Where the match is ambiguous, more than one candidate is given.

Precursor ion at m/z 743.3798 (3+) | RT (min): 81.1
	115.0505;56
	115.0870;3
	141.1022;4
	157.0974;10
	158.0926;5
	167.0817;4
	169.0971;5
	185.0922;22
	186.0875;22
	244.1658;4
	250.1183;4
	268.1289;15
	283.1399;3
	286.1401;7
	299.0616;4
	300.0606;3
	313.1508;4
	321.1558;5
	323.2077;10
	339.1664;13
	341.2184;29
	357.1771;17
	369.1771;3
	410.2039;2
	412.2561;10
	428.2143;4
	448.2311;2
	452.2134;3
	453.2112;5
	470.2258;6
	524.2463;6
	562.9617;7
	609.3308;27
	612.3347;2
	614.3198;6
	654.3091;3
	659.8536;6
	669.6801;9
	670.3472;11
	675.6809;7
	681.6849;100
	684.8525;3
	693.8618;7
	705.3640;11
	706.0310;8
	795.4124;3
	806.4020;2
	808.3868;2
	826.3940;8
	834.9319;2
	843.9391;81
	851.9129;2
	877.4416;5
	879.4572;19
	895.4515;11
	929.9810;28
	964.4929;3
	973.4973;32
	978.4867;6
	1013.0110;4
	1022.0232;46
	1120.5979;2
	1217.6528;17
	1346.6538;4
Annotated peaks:
244.17 → y(2)
341.22 → y(3)
412.26 → y(4)
612.33 → y(6)
895.45 → y(9)
448.23 → y(9)²⁺
1120.60 → y(11)
1217.65 → y(12)
609.33 → y(12)²⁺
659.85 → y(13)²⁺
795.41 → y(16)²⁺
843.94 → y(17)²⁺
879.46 → y(18)²⁺
929.98 → y(19)²⁺
973.50 → y(20)²⁺
1022.02 → y(21)²⁺
681.68 → y(21)³⁺
705.36 → y(22)³⁺
115.05 → b(1)
186.09 → b(2)
283.14 → b(3)
323.21 → y(3)-H2O
877.44 → y(9)-H2O
834.93 → y(17)-H2O²⁺
964.49 → y(20)-H2O²⁺
1013.01 → y(21)-H2O²⁺
453.21 → b(5)-H2O
524.25 → b(6)-H2O
158.09 → a(2)
141.10 → int AP-CO
157.10 → int PS-CO
167.08 → int PS-H2O
169.10 → int AP
185.09 → int PS
268.13 → int PST-H2O
286.14 → int PST
357.18 → int APST
369.18 → int APAE
470.23 → int PAEAT
Proposed sequence: (carb)-AAPSTAPAEATPPKPGEAEAPPK (confidence 0.99)
Modifications: carbamylation on the N-terminus
Precursor error: +2.5 ppm
Bond coverage: 15 of 22
Protein: BAG family molecular chaperone regulator 3 (BAG3, O95817)
Species: Homo sapiens
Order taken from the database: A8-A10, P13-K14, P15-E17, A18-E19, P22-K23

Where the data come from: The sample under study is from Homo sapiens. Experimental condition: material: cells; strain: 143B.TK- and its rho0 derivative (mixed); method: SILAC labelling, Q Exactive; silac mix: rho0 cells versus parental 143B.TK- cells. The digest was prepared with trypsin. Fragmentation: HCD.